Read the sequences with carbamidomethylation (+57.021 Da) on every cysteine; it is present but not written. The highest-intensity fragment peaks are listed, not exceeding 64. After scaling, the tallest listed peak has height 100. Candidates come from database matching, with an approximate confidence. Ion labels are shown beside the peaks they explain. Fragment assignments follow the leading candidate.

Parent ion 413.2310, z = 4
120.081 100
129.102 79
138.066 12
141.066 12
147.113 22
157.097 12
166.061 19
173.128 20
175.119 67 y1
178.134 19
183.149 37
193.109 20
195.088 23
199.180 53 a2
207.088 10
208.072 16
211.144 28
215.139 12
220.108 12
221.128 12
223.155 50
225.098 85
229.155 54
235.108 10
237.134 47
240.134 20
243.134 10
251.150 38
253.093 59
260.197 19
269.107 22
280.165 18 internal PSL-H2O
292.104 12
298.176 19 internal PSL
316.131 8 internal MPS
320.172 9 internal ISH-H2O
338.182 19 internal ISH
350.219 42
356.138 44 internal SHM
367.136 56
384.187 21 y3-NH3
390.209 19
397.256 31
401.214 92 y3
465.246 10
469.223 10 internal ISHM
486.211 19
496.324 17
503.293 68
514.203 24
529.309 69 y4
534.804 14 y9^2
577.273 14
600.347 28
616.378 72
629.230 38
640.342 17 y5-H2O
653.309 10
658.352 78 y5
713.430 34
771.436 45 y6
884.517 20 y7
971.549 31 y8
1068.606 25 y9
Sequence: LISHMPSLIEKPER - 99%
Modified residues: none
Calculated monoisotopic mass: 1648.8971 Da
Share of listed intensity explained: 32%
Cleavages seen: 8 of 13
Protein: Protein APA1 (APA1, P16550)
Residues: 44-57
Taxon: Saccharomyces cerevisiae
Cleavage: one end was not made by the enzyme

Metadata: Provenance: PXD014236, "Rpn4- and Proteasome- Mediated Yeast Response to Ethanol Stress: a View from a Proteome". Material from Saccharomyces cerevisiae was analysed. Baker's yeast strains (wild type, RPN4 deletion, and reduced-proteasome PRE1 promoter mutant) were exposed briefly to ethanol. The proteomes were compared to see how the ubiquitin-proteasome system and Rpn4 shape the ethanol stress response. The protein sample was treated with trypsin for digestion. Tandem mass spectra were obtained on Q Exactive HF.